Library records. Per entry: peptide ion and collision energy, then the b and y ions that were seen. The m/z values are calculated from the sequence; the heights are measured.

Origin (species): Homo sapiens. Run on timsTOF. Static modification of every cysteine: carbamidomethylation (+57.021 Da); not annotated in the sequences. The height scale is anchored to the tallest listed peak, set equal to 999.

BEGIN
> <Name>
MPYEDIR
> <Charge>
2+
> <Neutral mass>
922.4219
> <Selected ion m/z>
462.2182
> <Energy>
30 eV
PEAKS
288.203 : 543 y2+ / 392.164 : 146 b3+ / 403.230 : 246 y3+ / 521.206 : 181 b4+ / 532.273 : 573 y4+
695.336 : 780 y5+ / 792.389 : 999 y6+
END

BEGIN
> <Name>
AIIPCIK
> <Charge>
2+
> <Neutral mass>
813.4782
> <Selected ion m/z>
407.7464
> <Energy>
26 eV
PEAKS
260.197 : 33 y2+ / 298.213 : 55 b3+ / 420.228 : 219 y3+ / 517.280 : 999 y4+ / 630.364 : 572 y5+
743.448 : 77 y6+
END

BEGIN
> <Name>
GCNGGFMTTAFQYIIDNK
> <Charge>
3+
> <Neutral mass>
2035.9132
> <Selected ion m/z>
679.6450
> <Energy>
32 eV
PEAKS
376.183 : 725 y3+ / 383.211 : 329 y6++ / 489.267 : 513 y4+ / 593.214 : 226 b6+ / 602.351 : 684 y5+
724.254 : 397 b7+ / 765.414 : 999 y6+ / 893.473 : 581 y7+ / 997.387 : 349 b10+ / 1040.541 : 370 y8+
1111.578 : 212 y9+
END

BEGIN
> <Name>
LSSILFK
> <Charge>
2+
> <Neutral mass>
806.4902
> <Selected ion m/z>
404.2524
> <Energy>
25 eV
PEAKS
294.181 : 588 y2+ / 401.239 : 383 b4+ / 407.265 : 992 y3+ / 520.349 : 616 y4+ / 607.381 : 753 y5+
694.413 : 999 y6+
END

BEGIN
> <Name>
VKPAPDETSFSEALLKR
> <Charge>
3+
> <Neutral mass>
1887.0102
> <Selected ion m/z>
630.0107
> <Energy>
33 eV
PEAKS
228.171 : 215 b2+ / 303.214 : 117 y2+ / 416.298 : 153 y3+ / 482.285 : 153 y8++ / 525.801 : 121 y9++
529.382 : 179 y4+ / 600.419 : 149 y5+ / 608.340 : 251 b6+ / 640.846 : 364 y11++ / 644.806 : 136 b12++
698.359 : 229 y12++ / 729.462 : 174 y6+ / 746.886 : 837 y13++ / 782.404 : 230 y14++ / 816.494 : 144 y7+
830.931 : 999 y15++ / 925.463 : 60 b9+ / 963.562 : 130 y8+ / 1050.594 : 93 y9+ / 1072.531 : 57 b10+
1151.642 : 55 y10+ / 1280.684 : 127 y11+ / 1288.606 : 59 b12+ / 1395.711 : 110 y12+ / 1492.764 : 60 y13+
END

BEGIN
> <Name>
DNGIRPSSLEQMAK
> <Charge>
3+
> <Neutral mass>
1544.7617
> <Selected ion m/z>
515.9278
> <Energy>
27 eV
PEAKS
218.150 : 261 y2+ / 230.077 : 174 b2+ / 349.190 : 300 y3+ / 477.249 : 287 y4+ / 495.750 : 206 y9++
556.284 : 261 b5+ / 573.800 : 248 y10++ / 606.292 : 847 y5+ / 630.342 : 316 y11++ / 658.853 : 999 y12++
700.335 : 396 b13++ / 719.376 : 293 y6+ / 806.408 : 229 y7+ / 827.401 : 184 b8+ / 893.440 : 219 y8+
END

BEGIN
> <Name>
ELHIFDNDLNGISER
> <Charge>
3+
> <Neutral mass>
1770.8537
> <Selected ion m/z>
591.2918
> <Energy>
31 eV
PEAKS
304.162 : 197 y2+ / 338.175 : 377 y6++ / 391.194 : 347 y3+ / 561.299 : 279 y5+ / 640.299 : 435 y11++
675.342 : 999 y6+ / 788.426 : 238 y7+ / 869.415 : 353 b7+ / 903.453 : 313 y8+
END

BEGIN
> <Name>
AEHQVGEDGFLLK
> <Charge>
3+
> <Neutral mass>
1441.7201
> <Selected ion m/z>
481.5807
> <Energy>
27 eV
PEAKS
260.197 : 719 y2+ / 338.146 : 565 b3+ / 373.281 : 422 y3+ / 376.172 : 660 b7++ / 462.196 : 250 b9++
466.204 : 999 b4+ / 520.349 : 571 y4+ / 565.273 : 440 b5+ / 577.371 : 535 y5+ / 622.294 : 571 b6+
686.349 : 595 y12++ / 692.398 : 410 y6+ / 751.337 : 357 b7+ / 821.440 : 595 y7+ / 866.364 : 500 b8+
878.462 : 155 y8+ / 923.385 : 285 b9+ / 1070.454 : 297 b10+
END

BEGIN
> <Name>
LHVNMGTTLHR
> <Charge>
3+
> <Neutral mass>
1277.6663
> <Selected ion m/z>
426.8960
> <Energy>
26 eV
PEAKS
251.150 : 352 b2+ / 312.178 : 999 y2+ / 342.693 : 439 y6++ / 350.219 : 251 b3+ / 377.189 : 632 b7++
408.213 : 299 y7++ / 425.262 : 844 y3+ / 464.262 : 483 b4+ / 514.769 : 488 y9++ / 526.310 : 236 y4+
583.298 : 256 y10++ / 595.302 : 425 b5+ / 627.357 : 613 y5+ / 652.324 : 314 b6+ / 684.379 : 463 y6+
753.371 : 439 b7+ / 815.419 : 212 y7+ / 929.462 : 169 y8+ / 1028.531 : 410 y9+
END

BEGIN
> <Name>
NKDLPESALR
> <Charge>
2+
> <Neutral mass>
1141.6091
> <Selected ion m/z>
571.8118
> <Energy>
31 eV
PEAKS
243.145 : 270 b2+ / 288.203 : 609 y2+ / 358.172 : 714 b3+ / 359.240 : 549 y3+ / 446.272 : 430 y4+
471.256 : 699 b4+ / 568.309 : 360 b5+ / 575.315 : 210 y5+ / 672.367 : 999 y6+ / 785.452 : 729 y7+
855.421 : 140 b8+ / 900.479 : 689 y8+ / 968.505 : 210 b9+ / 1028.573 : 205 y9+
END